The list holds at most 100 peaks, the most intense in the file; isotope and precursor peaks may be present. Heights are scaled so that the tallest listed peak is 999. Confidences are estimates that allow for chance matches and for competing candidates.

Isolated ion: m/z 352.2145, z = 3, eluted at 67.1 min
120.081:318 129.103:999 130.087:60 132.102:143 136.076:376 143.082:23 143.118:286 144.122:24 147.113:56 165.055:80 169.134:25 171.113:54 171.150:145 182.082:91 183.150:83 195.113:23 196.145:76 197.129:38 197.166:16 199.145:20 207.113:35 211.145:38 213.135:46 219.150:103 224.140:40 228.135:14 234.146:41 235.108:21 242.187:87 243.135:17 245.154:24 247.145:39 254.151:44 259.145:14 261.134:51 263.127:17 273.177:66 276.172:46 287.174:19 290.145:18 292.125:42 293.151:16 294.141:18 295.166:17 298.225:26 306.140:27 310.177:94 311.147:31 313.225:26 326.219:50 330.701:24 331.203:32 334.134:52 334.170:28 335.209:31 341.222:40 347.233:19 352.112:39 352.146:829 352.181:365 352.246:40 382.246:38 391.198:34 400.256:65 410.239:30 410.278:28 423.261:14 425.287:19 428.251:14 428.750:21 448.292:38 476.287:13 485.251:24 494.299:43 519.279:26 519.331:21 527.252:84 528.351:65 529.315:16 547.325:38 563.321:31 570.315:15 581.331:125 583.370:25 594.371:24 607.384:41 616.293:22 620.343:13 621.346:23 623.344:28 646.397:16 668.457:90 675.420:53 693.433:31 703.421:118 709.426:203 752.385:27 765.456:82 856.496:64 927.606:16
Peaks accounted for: 120.081: immonium F; 136.076: immonium Y; 171.150: a2; 182.082: y1; 199.145: b2; 287.174: KGT internal; 293.151: y2-NH3; 310.177: y2; 400.256: KGTL internal; 423.261: y3; 428.750: y7++; 563.321: y5-H2O; 581.331: y5; 709.426: y6; 856.496: y7
Plausible peptides: {"VVFKGTLKY": "99%"}
Molecular formula: C52H83N11O12; Theoretical neutral mass: 1053.6223 Da; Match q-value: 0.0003; Protein's organism: Homo sapiens; Measured neutral mass: 1053.622 Da

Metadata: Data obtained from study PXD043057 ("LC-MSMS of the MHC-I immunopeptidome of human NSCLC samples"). Sample from Homo sapiens. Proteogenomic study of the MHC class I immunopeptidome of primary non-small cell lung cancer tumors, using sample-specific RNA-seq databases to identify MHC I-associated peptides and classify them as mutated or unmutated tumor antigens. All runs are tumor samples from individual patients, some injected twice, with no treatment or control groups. Recorded for this sample: material: lung tumor tissue; clinical group: non-small cell lung carcinoma; extract: MHC class I immunoprecipitation (W6/32), eluted peptides. Note that the peptides were measured with no protease digestion. Mass spectrometer used: orbitrap.